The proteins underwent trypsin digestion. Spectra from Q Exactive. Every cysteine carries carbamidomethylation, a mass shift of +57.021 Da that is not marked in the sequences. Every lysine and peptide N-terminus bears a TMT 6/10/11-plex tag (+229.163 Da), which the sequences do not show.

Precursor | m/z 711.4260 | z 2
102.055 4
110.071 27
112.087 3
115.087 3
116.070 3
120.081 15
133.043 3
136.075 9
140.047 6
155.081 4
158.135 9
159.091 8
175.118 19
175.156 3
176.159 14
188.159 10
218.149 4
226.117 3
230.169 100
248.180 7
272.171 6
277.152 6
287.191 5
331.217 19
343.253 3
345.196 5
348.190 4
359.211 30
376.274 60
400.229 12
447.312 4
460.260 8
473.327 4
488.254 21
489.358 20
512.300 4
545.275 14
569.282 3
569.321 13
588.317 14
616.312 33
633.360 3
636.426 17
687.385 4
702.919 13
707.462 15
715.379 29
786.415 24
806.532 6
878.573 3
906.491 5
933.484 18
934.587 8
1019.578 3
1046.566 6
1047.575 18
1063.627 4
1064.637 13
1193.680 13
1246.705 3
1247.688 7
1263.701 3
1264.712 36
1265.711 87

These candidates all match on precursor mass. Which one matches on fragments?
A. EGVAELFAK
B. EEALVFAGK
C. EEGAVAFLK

It is C, EEGAVAFLK. Counting the matched b and y ions gives 7 for A, 6 for B and 15 for C.

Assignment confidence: near certain
Identified fragments: 376.274 = y1, 489.358 = y2, 636.426 = y3, 707.462 = y4, 806.532 = y5, 934.587 = y7, 1063.627 = y8, 359.211 = b1, 488.254 = b2, 545.275 = b3, 616.312 = b4, 715.379 = b5, 786.415 = b6, 933.484 = b7, 1046.566 = b8, 331.217 = a1, 460.260 = a2, 588.317 = a4, 687.385 = a5, 102.055 = imm. E, 120.081 = imm. F, 230.169 = tag ion